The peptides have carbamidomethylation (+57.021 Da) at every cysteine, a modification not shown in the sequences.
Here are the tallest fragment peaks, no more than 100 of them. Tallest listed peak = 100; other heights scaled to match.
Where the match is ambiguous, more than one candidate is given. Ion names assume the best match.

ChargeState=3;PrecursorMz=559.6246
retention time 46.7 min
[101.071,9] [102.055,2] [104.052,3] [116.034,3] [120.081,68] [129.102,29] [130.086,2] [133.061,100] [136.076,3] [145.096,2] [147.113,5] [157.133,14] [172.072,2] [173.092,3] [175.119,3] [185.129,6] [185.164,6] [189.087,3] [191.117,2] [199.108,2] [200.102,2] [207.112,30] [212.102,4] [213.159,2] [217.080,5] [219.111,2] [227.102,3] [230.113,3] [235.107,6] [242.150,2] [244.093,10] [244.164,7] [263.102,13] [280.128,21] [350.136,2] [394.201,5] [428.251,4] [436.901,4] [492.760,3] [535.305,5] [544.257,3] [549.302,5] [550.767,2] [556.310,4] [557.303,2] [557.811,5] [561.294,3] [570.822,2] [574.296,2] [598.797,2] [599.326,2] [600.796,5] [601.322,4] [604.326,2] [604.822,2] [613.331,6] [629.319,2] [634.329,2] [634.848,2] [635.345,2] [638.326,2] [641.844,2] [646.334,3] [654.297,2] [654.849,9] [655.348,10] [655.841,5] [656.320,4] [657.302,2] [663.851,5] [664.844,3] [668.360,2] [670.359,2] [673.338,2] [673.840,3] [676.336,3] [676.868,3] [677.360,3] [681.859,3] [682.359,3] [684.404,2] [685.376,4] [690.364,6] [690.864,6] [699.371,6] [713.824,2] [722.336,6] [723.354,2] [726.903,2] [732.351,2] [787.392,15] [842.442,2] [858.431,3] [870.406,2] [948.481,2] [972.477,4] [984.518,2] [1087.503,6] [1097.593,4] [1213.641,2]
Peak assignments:
133.061 → y1 +N
280.128 → y2 +F
185.129 → b2 +AL
428.251 → b4 +KD
556.310 → b5 +Q
684.404 → b6 +K
984.518 → b9 +EGN
492.760 → b9++
1097.593 → b10 +I
549.302 → b10++
613.331 → b11++ +Q
663.851 → b12++ +T
699.371 → b13++ +A
116.034 → y1-NH3
263.102 → y2-NH3
676.336 → y6-NH3
604.326 → b11-H2O++
604.822 → b11-NH3++
654.849 → b12-H2O++
655.348 → b12-NH3++
690.364 → b13-H2O++
690.864 → b13-NH3++
157.133 → a2
145.096 → TA-CO internal
172.072 → GN internal
173.092 → TA internal
191.117 → AF-CO internal
212.102 → QT-H2O internal
219.111 → AF internal
230.113 → QT internal
242.150 → IQ internal
244.093 → DQ internal
101.071 → Q immonium
102.055 → E immonium
120.081 → F immonium
Proposed peptide: ALKDQKEGNIQTAFN
Est. probability: 99%
Modifications: none
Theoretical neutral mass: 1675.8529 Da
Error: -0.6 ppm
Cleavages seen: 10 of 14
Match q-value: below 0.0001
Observed mass: 1675.852 Da
Residues the ladder does not order: A1-L2, K3-D4, E7-N9

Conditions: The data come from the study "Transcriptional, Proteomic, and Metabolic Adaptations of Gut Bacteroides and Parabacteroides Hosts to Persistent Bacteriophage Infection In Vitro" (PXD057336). The proteins were cleaved with trypsin. The instrument was Orbitrap Exploris 480, and the fragmentation method was HCD.